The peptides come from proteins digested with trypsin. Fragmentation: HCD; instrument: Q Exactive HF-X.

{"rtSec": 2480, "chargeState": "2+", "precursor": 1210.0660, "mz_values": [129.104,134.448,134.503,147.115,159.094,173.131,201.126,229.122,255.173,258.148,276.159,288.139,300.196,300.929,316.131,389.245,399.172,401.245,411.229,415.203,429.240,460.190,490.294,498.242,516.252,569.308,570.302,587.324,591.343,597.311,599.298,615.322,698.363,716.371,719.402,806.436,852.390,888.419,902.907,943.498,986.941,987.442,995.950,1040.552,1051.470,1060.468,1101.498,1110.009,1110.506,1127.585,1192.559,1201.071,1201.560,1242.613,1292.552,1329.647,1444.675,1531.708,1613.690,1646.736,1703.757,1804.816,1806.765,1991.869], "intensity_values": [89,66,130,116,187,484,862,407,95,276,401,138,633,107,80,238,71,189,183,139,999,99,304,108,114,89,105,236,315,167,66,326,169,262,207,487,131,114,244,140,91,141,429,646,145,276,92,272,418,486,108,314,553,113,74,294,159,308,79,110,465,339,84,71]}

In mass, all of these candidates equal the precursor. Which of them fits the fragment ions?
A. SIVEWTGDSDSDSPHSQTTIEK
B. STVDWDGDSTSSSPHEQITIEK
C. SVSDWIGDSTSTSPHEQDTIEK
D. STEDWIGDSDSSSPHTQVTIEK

A (SIVEWTGDSDSDSPHSQTTIEK). In terms of matched b and y ions, the counts are 29 for A, 4 for B, 4 for C and 5 for D.

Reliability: 99%
Fragment annotation: b4 at 429.240, b2 at 201.126, y9 at 1040.552, b3 at 300.196, p-NH3++ at 1201.560, y7 at 806.436, y10 at 1127.585, a2 at 173.131, y16 at 1703.757, y18++ at 995.950, y20++ isotope at 1110.506, int(VE) at 229.122, y2 at 276.159, y17 at 1804.816, b5 at 615.322, y5 at 591.343, p-H2O++ at 1201.071, y14 at 1531.708, y4 at 490.294, y12 at 1329.647, y2-H2O at 258.148, y19++ at 1060.468, y20++ at 1110.009, b6 at 716.371, y17++ at 902.907, y3 at 389.245, a5 at 587.324, y6 at 719.402, a4 at 401.245, immonium W at 159.094, b4-H2O at 411.229, b6-H2O at 698.363, b5-H2O at 597.311, y13 at 1444.675, y19-H2O++ at 1051.470, y18-NH3++ at 987.442, y8 at 943.498, int(VEW) at 415.203, int(WT) at 288.139, y16++ at 852.390, y1 at 147.115, int(VEWT) at 516.252, b8 at 888.419, y11 at 1242.613, y15 at 1646.736, int(WTGD) at 460.190, y20-NH3++ at 1101.498, y18-H2O++ at 986.941, y1-H2O at 129.104, b15 at 1613.690, b12 at 1292.552